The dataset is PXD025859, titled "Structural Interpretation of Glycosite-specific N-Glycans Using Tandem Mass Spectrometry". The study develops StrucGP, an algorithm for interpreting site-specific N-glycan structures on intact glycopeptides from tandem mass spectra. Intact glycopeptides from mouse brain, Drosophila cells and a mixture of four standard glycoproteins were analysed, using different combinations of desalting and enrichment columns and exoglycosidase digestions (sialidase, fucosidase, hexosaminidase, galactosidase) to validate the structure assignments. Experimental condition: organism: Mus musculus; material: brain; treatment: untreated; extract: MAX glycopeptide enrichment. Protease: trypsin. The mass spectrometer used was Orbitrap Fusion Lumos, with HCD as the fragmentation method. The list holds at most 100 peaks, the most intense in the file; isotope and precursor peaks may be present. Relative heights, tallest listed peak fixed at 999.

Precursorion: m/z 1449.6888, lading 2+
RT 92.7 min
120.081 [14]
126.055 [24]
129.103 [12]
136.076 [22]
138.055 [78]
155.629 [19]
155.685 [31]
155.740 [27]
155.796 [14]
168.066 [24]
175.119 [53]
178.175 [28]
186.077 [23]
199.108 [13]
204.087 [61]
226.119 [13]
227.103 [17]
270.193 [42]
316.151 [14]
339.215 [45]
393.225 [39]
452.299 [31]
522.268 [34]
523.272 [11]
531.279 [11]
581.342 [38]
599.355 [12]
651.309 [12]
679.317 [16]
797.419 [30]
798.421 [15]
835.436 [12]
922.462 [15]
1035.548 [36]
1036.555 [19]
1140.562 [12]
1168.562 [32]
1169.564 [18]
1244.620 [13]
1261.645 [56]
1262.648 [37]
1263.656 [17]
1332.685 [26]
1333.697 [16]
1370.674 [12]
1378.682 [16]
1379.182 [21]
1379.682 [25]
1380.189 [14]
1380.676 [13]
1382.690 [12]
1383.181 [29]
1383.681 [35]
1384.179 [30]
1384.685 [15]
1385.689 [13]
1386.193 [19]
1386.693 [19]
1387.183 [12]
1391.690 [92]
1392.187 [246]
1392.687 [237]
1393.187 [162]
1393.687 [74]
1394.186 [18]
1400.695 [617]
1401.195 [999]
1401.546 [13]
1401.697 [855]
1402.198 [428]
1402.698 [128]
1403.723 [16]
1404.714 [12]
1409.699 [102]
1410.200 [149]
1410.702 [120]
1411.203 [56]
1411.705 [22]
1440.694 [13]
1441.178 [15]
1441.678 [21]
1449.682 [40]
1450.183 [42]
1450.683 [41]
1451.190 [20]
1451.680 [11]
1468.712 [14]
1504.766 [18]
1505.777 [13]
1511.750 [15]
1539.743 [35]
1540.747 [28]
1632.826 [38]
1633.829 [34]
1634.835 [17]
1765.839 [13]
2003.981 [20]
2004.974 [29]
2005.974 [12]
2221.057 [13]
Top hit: RLS(ph)LESEGANEGATAAPELSALEEAFR
P(correct): 0.98
Modified residues: phosphorylation on S3
Formula: C119H193N34O48P
Theoretical neutral mass: 2897.3444 Da
Order taken from the database: R1-L2, S3-E5, S6-E7, G8-E11, G12-A13, P17-E18, A21-L22, A25-F26
Annotation: precursor-H3PO4^2 iso1 (1401.195), precursor-H3PO4^2 iso2 (1401.697), precursor-H3PO4^2 (1400.695), precursor-H3PO4^2 iso3 (1402.198), y11 (1261.645), y1 (175.119), b3-H3PO4 (339.215), b2 (270.193), precursor^2 iso1 (1450.183), precursor^2 iso2 (1450.683), precursor^2 (1449.682), y3 (393.225), y16 (1632.826), b5-H3PO4 (581.342), y11 iso1 (1262.648), y9 (1035.548), b16-H3PO4 (1539.743), y4 (522.268), y16 iso1 (1633.829), b11-H3PO4 (1168.562), b4-H3PO4 (452.299), b7-H3PO4 (797.419), y20 iso1 (2004.974), b16-H3PO4 iso1 (1540.747), y12 (1332.685), precursor^2 iso3 (1451.190), y20 (2003.981), y9 iso1 (1036.555), y14 (1504.766), b11-H3PO4 iso1 (1169.564), internal PE (227.103), y11 iso2 (1263.656), y16 iso2 (1634.835), y12 iso1 (1333.697), b5 (679.317), y13 (1403.723), y8 (922.462), b7-H3PO4 iso1 (798.421), b15-H3PO4 (1468.712), imm F (120.081), y14 iso1 (1505.777), internal PE-CO (199.108), b18-H3PO4 (1765.839), y11-NH3 (1244.620), y5 (651.309), y20 iso2 (2005.974), y13 iso1 (1404.714), y7 (835.436), y4 iso1 (523.272)